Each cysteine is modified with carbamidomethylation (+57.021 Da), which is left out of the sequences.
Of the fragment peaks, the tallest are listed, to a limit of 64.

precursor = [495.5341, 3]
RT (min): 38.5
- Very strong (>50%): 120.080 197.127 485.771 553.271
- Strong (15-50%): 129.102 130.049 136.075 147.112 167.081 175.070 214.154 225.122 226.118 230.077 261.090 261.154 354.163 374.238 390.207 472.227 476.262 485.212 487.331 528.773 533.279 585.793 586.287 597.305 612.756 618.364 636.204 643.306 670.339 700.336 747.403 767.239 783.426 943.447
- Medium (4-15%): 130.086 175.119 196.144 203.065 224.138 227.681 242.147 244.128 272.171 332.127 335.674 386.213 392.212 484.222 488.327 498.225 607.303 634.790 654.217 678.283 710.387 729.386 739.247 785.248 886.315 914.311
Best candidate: EMNDAAMFYTNR and a sodium ion in place of a proton (+21.982 Da), position not fixed by the fragments
Estimated probability: 90%
Alternatives: nothing close
Protein match: Adenylyl cyclase-associated protein 1 (CAP1, Q01518); Neutral mass: 1483.580 Da
Interpreted peaks: 120.080 is Imm-F | 136.075 is Imm-Y | 175.119 is y(1) | 261.090 is b(2) | 390.207 is y(3) | 553.271 is y(4) | 612.756 is y(10)^2 | 636.204 is b(6)-18 | 654.217 is b(6) | 678.283 is y(11)^2 | 700.336 is y(5) | 767.239 is b(7)-18 | 785.248 is b(7) | 914.311 is b(8)-18

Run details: Sample organism: Homo sapiens. Conditions of this sample: material: colon biopsy tissue; clinical group: severe ulcerative colitis; treatment: none (no infliximab history). Cleaved with trypsin. The peptide ions were fragmented by HCD; the mass spectrometer was Orbitrap Exploris 480.